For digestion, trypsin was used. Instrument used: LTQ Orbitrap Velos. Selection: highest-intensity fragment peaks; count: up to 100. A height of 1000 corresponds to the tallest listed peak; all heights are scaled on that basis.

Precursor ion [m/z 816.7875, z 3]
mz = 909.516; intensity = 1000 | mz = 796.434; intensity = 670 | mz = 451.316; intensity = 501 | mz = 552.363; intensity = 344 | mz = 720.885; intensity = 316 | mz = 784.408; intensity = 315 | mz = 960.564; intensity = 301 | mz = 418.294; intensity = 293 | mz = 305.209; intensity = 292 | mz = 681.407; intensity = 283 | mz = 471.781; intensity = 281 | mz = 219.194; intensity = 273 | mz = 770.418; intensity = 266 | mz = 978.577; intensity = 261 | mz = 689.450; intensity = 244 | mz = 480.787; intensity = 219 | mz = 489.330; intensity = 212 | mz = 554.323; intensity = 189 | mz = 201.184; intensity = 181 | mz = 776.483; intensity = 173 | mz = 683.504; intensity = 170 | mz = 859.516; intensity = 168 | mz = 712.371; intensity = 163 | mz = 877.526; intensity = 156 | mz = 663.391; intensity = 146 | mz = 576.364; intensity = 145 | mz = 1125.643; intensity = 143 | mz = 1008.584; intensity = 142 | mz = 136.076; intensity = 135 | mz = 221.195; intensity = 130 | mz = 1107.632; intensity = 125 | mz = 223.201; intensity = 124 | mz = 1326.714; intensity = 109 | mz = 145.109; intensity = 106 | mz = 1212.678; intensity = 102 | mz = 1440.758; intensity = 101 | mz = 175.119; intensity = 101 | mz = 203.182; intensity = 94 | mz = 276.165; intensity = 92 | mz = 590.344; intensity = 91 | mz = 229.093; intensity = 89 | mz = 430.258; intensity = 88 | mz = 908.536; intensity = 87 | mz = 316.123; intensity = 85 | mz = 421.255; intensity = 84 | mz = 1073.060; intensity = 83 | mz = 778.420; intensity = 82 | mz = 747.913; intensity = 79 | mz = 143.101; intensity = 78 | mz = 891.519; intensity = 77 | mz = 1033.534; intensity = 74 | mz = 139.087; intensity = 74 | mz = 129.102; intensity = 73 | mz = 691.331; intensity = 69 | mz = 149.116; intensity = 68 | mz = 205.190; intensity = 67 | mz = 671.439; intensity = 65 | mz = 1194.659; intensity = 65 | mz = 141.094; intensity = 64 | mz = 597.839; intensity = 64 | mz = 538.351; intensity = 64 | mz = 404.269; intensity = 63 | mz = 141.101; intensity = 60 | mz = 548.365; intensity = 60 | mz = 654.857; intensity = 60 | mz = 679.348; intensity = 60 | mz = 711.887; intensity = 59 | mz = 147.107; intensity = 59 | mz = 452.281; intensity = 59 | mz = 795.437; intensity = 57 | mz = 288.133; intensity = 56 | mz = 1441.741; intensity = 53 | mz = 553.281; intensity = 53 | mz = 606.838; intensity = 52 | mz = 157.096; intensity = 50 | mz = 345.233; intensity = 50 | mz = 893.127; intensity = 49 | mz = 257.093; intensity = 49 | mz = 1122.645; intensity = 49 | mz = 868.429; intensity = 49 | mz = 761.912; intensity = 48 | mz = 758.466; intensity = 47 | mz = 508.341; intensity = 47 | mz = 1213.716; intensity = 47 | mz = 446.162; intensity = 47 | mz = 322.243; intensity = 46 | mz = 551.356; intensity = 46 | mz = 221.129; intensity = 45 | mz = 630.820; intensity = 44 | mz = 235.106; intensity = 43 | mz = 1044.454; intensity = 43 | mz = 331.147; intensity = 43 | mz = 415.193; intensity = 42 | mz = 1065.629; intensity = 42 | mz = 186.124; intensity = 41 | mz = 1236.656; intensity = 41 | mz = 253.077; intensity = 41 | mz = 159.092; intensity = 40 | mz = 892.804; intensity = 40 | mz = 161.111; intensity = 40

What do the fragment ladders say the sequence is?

With a charge of 3+, the precursor at m/z 816.7875 amounts to 2447.341 Da as a neutral molecule.

y series, C-terminal residue first, counted from water plus a proton (19.018):
y1 451.316: +432.298 = K(+304.21)
y2 552.363: +101.047 = T
y3 681.407: +129.044 = E
y4 796.434: +115.027 = D
y5 909.516: +113.082 = L/I
y6 1008.584: +99.068 = V
y8 1236.656: +228.072 = a gap consistent with N + N
Step from the last y ion to MH+: 1211.69 = an unassigned stretch

b ladder, read from the N-terminal end, beginning with a proton (1.007):
b1 418.294: +417.287 = L/I with the terminal +304.21
b2 489.330: +71.036 = A
b3 576.364: +87.034 = S
b4 689.450: +113.086 = L/I
b5 776.483: +87.033 = S
b6 877.526: +101.043 = T
b7 978.577: +101.051 = T
b8 1125.643: +147.066 = F
b9 1212.678: +87.035 = S
b10 1326.714: +114.036 = N
b11 1440.758: +114.044 = N

The matched peptide reads (itraq8)-LASLSTTFSNNVLDETK(itraq8) and has a calculated mass of 2447.337 Da. The mass differences alone cannot distinguish L from I.

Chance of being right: 99%
Assignments:
229.093 NN internal
235.106 FS internal
305.209 whole tag
316.123 SNN internal
415.193 SNNV internal
418.294 b1
451.316 y1
489.330 b2
548.365 a3
552.363 y2
576.364 b3
663.391 y3-H2O
671.439 b4-H2O
681.407 y3
689.450 b4
758.466 b5-H2O
776.483 b5
778.420 y4-H2O
796.434 y4
859.516 b6-H2O
877.526 b6
909.516 y5
960.564 b7-H2O
978.577 b7
1008.584 y6
1107.632 b8-H2O
1125.643 b8
1194.659 b9-H2O
1212.678 b9
1236.656 y8
1326.714 b10
1440.758 b11